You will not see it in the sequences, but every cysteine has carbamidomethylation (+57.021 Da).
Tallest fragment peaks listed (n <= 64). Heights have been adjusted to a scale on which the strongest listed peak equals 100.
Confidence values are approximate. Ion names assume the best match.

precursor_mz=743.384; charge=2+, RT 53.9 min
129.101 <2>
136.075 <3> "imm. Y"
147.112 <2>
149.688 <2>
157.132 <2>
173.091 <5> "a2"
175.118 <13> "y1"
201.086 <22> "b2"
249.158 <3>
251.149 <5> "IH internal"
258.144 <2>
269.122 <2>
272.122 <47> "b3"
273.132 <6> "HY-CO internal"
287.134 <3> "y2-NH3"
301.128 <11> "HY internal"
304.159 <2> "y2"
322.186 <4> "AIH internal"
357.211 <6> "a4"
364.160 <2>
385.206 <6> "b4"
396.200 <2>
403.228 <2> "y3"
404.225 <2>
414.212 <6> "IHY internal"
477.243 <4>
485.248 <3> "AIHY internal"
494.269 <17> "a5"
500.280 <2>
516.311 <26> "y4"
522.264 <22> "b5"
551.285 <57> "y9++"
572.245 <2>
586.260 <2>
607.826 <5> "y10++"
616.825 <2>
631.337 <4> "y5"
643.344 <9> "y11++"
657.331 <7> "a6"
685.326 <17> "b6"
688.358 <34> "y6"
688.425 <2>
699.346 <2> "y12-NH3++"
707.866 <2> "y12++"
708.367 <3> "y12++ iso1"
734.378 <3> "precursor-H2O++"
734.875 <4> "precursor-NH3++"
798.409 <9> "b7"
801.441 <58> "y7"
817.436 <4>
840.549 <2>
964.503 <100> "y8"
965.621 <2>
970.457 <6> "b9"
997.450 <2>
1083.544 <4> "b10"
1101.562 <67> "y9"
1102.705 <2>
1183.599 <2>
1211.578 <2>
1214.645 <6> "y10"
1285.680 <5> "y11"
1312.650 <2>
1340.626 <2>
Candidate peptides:
* AEAIHYIGDLVQ[Deamidated]R: 0.99
Intensity explained: 92%
Bond coverage: 12 of 12
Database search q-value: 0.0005
Residues the ladder does not order: none

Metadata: Proteolysis was carried out with trypsin. The spectra come from Orbitrap Fusion Lumos, and fragmentation was by HCD.